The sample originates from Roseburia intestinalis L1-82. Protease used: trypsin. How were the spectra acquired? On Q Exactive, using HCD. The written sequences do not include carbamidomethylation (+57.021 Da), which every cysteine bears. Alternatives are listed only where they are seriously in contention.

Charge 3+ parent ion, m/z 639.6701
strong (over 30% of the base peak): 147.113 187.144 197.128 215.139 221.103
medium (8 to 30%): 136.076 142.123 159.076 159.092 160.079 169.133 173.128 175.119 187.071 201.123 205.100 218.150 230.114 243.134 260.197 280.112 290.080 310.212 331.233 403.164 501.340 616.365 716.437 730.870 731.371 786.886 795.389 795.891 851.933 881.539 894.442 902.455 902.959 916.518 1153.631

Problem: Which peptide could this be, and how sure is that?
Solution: {"ITLECFGTDHKNQIIK": "99%"}

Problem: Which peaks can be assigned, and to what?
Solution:
y1: 147.11
y2: 260.20
y3^2: 187.14
y4: 501.34
y10: 1153.63
y12^2: 730.87
y13^2: 795.39
y14^2: 851.93
y15^2: 902.46
b2: 215.14
b2-18: 197.13
b3-18: 310.21
internal GT: 159.08
internal LE: 243.13
internal EC: 290.08
internal LEC: 403.16
y12^2 isotope: 731.37
y13^2 isotope: 795.89
y15^2 isotope: 902.96

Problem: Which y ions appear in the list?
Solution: y1, y2, y3, y4, y10, y12, y13, y14 and y15.

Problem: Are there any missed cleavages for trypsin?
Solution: 1: after K11.